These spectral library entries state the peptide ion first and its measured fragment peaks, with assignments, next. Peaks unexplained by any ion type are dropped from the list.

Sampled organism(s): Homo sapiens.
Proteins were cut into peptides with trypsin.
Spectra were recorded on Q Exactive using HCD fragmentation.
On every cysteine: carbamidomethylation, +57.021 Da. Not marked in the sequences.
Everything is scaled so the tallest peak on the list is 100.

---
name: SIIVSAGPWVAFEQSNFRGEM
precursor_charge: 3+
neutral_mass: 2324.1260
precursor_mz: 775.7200
masses: [173.129, 201.124, 1315.574, 314.208, 1244.538, 840.367, 968.424, 1097.466, 159.092, 284.139, 185.165, 171.113, 753.333, 1414.638, 150.059, 213.160, 492.221, 256.145, 639.292, 951.403]
heights: [100, 90, 54, 47, 37, 30, 28, 28, 27, 22, 18, 18, 16, 14, 13, 12, 12, 12, 12, 11]
annotation: ["a2", "b2", "y11", "b3", "y10", "y7", "y8", "y9", "Imm-W", "internal PW", "internal IV-28", "internal VA", "y6", "y12", "y1", "internal IV", "y4", "internal PW-28", "y5", "y8-17"]
Assignment confidence: 99%

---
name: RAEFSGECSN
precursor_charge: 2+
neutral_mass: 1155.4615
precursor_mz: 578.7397
masses: [777.354, 133.061, 220.093, 648.310, 749.359, 203.066, 909.390, 996.422, 591.290, 133.044, 937.385, 357.188, 504.255, 248.070, 1024.416, 187.072, 380.123, 202.082, 476.262, 563.293, 220.075, 1006.408, 274.103, 573.281, 228.146, 760.327, 256.093, 920.366, 315.653, 287.144, 347.102]
heights: [100, 61, 41, 40, 39, 38, 32, 29, 29, 25, 23, 20, 16, 15, 15, 13, 11, 9, 8, 7, 7, 7, 6, 6, 5, 5, 5, 5, 5, 5, 4]
annotation: ["b7", "y1", "y2", "b6", "a7", "y2-17", "a8", "a9", "b5", "Imm-C(cam)", "b8", "b3", "b4", "internal CS", "b9", "internal GE", "y3", "y2-18", "a4", "a5", "internal CS-28", "b9-18", "internal SGE", "b5-18", "b2", "b7-17", "internal SGE-18", "b8-17", "b6-18^2", "b5-18^2", "internal GEC"]
Assignment confidence: 99%

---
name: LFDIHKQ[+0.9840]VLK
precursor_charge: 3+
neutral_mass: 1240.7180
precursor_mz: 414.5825
masses: [129.103, 147.113, 564.824, 377.235, 130.087, 433.777, 233.165, 753.466, 616.403, 491.296, 260.197, 494.273]
heights: [100, 78, 75, 72, 69, 48, 47, 40, 40, 36, 25, 20]
annotation: ["y1-18", "y1", "y9^2", "y6^2", "y1-17", "y7^2", "a2", "y6", "y5", "y8^2", "y2", "internal DIHK"]
Assignment confidence: 95%